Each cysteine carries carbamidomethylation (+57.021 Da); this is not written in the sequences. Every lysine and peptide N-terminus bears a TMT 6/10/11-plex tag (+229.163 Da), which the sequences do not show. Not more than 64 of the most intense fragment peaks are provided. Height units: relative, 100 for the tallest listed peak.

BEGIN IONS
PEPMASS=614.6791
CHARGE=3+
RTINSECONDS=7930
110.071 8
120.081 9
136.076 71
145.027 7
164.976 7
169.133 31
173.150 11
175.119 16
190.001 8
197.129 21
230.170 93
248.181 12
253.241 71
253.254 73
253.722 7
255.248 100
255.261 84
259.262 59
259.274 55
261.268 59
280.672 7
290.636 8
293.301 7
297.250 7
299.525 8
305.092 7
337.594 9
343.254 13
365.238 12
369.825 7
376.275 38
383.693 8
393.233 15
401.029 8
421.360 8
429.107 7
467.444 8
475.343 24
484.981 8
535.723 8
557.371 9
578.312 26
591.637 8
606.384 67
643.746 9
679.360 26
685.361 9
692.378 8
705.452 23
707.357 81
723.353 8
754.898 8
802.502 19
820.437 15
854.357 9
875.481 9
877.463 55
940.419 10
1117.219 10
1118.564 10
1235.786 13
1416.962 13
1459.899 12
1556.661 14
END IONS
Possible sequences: {"YANEIGYPVMVK": "99%"}
Mods: only the fixed ones; Precursor error: -0.4 ppm; Intensity explained: 38%; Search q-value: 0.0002; Organism: Mytilus galloprovincialis; Observed mass: 1841.015 Da; Residues whose order the peaks leave open: A2-N3
Assignments: 136.076 = Y immonium; 230.170 = intact tag; 365.238 = a1; 376.275 = y1; 393.233 = b1; 475.343 = y2; 578.312 = b3; 606.384 = y3; 679.360 = a4; 705.452 = y4; 707.357 = b4; 802.502 = y5; 820.437 = b5; 877.463 = b6

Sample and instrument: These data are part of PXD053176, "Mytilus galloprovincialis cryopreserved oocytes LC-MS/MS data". The material is from Mytilus galloprovincialis. Sample details: material: oocytes; multiplexed conditions: seawater control, DMSO 1.5 M, ethylene glycol 1.5 M, each cryoprotectant with flash freezing or monitored slow freezing; fraction: 5. The sample was digested using trypsin. Instrument | LTQ Orbitrap Elite.